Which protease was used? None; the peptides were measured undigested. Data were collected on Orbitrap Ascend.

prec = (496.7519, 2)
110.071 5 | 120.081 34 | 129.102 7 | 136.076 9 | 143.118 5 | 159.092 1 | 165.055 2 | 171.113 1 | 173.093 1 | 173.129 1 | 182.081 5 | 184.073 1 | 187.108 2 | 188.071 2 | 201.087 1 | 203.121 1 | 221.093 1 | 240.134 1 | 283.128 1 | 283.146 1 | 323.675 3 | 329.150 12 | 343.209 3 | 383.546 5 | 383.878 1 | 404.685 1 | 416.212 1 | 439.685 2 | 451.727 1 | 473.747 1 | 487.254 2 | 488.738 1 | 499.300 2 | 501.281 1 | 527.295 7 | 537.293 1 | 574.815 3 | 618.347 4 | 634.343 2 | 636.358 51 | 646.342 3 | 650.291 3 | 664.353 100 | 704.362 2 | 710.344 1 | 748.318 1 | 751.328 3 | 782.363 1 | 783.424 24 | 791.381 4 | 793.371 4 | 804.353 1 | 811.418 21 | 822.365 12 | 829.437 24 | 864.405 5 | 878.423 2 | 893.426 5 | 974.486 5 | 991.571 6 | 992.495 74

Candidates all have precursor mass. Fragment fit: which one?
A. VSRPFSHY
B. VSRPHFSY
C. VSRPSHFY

C, sequence VSRPSHFY.

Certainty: almost certain
Ions assigned:
mz,ion
110.071,imm H
120.081,imm F
136.076,imm Y
182.081,y1
187.108,b2
323.675,b6-H2O(2+)
329.150,y2
343.209,b3
499.300,a5
527.295,b5
636.358,a6
646.342,b6-H2O
650.291,y5
664.353,b6
783.424,a7
811.418,b7
893.426,y7
992.495,prec